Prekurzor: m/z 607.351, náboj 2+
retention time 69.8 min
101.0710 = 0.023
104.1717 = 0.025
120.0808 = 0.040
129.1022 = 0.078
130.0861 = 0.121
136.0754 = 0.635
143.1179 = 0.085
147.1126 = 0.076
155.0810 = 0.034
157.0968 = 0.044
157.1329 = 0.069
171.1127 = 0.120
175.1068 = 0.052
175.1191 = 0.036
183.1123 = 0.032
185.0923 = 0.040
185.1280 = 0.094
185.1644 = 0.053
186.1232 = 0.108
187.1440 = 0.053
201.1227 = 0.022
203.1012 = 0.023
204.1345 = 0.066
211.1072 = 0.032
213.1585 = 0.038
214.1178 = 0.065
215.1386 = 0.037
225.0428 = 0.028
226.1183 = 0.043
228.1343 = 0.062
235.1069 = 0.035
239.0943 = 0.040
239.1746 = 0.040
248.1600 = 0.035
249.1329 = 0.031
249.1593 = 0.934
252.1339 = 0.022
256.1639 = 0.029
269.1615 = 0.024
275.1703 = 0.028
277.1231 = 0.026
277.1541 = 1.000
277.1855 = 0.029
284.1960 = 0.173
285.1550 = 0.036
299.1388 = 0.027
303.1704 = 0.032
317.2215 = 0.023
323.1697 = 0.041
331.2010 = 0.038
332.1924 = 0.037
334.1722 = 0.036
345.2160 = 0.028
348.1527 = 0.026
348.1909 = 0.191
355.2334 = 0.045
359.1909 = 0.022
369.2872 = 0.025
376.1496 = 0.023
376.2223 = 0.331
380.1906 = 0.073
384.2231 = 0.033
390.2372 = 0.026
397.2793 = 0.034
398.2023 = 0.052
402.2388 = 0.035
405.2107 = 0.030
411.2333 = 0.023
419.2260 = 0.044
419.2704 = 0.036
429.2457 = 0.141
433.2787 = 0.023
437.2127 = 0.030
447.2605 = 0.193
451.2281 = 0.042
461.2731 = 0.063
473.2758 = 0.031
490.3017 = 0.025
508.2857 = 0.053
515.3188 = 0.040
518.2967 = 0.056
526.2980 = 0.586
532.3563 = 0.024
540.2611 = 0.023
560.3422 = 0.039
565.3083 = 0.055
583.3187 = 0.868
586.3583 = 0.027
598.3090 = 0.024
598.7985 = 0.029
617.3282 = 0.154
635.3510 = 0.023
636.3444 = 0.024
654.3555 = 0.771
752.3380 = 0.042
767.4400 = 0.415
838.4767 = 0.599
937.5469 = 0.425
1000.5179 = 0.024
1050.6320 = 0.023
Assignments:
- b2, 277.1541
- a2, 249.1593
- y7, 583.3187
- y8, 654.3555
- immonium Y, 136.0754
- y10, 838.4767
- y6, 526.2980
- y11, 937.5469
- y9, 767.4400
- b3, 376.2223
- b4, 447.2605
- internal-LVA, 284.1960
- y5, 429.2457
- y1-NH3, 130.0861
- internal-VA, 171.1127
- y2-H2O, 186.1232
- internal-AL, 185.1280
- internal-VA-CO, 143.1179
- y1-H2O, 129.1022
- y1, 147.1126
- internal-PPGAG, 380.1906
- internal-AL-CO, 157.1329
- y2, 204.1345
- internal-LV-CO, 185.1644
- internal-VALA, 355.2334
- internal-AGP, 226.1183
- internal-AGPP, 323.1697
- b5, 560.3422
- internal-LV, 213.1585
- y4, 332.1924
- internal-LVAL, 397.2793
- internal-GP, 155.0810
- y9^2, 384.2231
- internal-ALA, 256.1639
- y3, 275.1703
- y12, 1050.6320
- y10-NH3^2, 411.2333
- internal-GPP, 252.1339
Top candidate: YLVALAGPPGAGK
Conf.: secure
Modifications: none | Chemical formula: C57H92N14O15 | Theoretical neutral mass: 1212.6867 Da | Matched intensity: 78% | Bond coverage: 12 of 12 | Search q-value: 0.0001 | Measured neutral mass: 1212.687 Da | Residues whose order the peaks leave open: none

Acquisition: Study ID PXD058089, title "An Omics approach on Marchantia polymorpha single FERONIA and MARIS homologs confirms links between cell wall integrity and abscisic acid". The sample was prepared from Marchantia polymorpha. Conditions of this sample: run type: fraction series; material: thallus with rhizoids; pooled conditions: Tak-1, Tak-2, Mpfer-1, Mpmri-1; extract: strong cation exchange fractionation; fraction: SCX fraction 5. Proteins were cut into peptides with trypsin. Fragmentation by HCD; spectra measured on Q Exactive Plus.